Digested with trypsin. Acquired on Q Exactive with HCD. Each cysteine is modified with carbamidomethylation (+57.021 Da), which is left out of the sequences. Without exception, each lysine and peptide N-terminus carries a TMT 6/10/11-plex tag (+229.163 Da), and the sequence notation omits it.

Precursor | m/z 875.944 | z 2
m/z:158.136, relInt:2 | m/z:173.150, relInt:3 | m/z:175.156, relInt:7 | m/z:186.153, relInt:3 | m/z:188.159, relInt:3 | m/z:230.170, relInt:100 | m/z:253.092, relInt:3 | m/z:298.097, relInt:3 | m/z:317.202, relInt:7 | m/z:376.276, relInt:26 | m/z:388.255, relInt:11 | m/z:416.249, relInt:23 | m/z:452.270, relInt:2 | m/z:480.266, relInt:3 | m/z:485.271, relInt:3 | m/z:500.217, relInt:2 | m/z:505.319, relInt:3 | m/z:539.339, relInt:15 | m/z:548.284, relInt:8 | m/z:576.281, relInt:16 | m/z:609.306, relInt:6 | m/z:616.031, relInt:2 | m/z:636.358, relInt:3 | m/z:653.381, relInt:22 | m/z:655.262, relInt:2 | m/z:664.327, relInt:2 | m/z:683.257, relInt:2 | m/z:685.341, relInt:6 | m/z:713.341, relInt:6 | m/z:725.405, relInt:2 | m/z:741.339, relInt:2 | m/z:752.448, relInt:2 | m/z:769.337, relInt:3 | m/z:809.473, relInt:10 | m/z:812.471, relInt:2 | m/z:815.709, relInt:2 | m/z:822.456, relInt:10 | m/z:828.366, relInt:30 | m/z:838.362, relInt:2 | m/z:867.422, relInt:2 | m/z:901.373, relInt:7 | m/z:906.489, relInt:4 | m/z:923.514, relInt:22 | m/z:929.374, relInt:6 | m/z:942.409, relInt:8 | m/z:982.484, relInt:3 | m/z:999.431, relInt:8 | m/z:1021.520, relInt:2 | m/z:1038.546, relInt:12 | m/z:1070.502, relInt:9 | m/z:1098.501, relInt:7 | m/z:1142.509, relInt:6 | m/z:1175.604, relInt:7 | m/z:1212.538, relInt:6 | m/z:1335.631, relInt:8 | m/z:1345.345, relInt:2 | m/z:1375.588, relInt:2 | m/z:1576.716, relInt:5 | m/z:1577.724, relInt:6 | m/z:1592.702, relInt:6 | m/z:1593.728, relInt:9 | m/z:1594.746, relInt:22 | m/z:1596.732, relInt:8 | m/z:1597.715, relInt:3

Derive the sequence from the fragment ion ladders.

Precursor m/z 875.944 at 2+ works out to 1749.873 Da neutral mass.

y series | from C-terminus | start H2O + H+ (19.018):
y1 376.276: +357.258 = K(+229.16)
y2 539.339: +163.063 = Y
y3 653.381: +114.042 = N
y4 752.448: +99.067 = V
y5 809.473: +57.025 = G
y6 923.514: +114.041 = N
y7 1038.546: +115.032 = D
y8 1175.604: +137.058 = H
y9 1335.631: +160.027 = C(+57.02)
What remains between the final y ion and the whole peptide (MH+)? 415.25 = W with the terminal +229.16

Start at 1.007 (a proton) and follow the b series from the N-terminus:
b1 416.249: +415.242 = W with the terminal +229.16
b2 576.281: +160.032 = C(+57.02)
b3 713.341: +137.060 = H
b4 828.366: +115.025 = D
b5 942.409: +114.043 = N
b6 999.431: +57.022 = G
b7 1098.501: +99.070 = V
b8 1212.538: +114.037 = N
Last b -> MH+ - H2O (whole peptide): 520.33 = tentatively K(+229.16) + Y, order unknown

The peptide comes out as WCHDNGVNYK, calculated mass 1749.866 Da.

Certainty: 99%
Peak labels:
230.170: intact tag
828.366: b4
376.276: y1
416.249: b1
653.381: y3
923.514: y6
576.281: b2
539.339: y2
1038.546: y7
388.255: a1
809.473: y5
1070.502: a7
999.431: b6
548.284: a2
1335.631: y9
942.409: b5
1175.604: y8
1098.501: b7
685.341: a3
713.341: b3
1212.538: b8
906.489: y6-NH3
298.097: CH internal
636.358: y3-NH3
253.092: HD internal
867.422: p-NH3++
500.217: b6++
752.448: y4
1021.520: y7-NH3